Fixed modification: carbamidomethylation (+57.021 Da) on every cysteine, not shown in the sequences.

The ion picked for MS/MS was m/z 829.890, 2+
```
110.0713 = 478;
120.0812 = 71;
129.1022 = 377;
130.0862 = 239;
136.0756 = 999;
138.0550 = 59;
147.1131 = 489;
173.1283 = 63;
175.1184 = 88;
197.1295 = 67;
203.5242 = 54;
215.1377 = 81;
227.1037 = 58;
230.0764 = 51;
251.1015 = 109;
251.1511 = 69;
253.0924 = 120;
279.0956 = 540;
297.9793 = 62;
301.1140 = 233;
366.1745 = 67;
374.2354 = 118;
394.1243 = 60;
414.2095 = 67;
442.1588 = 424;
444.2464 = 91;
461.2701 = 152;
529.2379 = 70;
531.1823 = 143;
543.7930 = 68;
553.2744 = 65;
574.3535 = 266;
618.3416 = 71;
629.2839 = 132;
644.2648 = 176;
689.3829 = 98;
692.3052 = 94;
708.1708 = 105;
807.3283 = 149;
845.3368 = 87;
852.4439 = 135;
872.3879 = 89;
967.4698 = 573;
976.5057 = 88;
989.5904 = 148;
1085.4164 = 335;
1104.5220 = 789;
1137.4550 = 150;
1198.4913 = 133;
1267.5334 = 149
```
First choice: YDYLHDYDISNLK (prob. 0.99)
Formula: C76H107N17O25; Theoretical neutral mass: 1657.7624 Da; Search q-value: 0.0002; Order taken from the database: Y1-D2, N11-L12
Peak labels:
110.0713 Imm-H
129.1022 y1-H2O
130.0862 y1-NH3
136.0756 Imm-Y
147.1131 y1
251.1015 a2
251.1511 internal-LH
253.0924 internal-HD
279.0956 b2
366.1745 internal-LHD
374.2354 y3
394.1243 internal-DYD
414.2095 internal-YLH
442.1588 b3
444.2464 y4-NH3
461.2701 y4
529.2379 internal-DYLH
531.1823 internal-HDYD
574.3535 y5
689.3829 y6
692.3052 b5
807.3283 b6
852.4439 y7
967.4698 y8
1085.4164 b8
1104.5220 y9
1198.4913 b9
1267.5334 b10-H2O

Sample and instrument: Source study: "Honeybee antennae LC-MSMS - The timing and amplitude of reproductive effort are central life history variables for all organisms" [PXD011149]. The sample derives from Apis mellifera. Proteolytic enzyme: trypsin. Instrument = Q Exactive.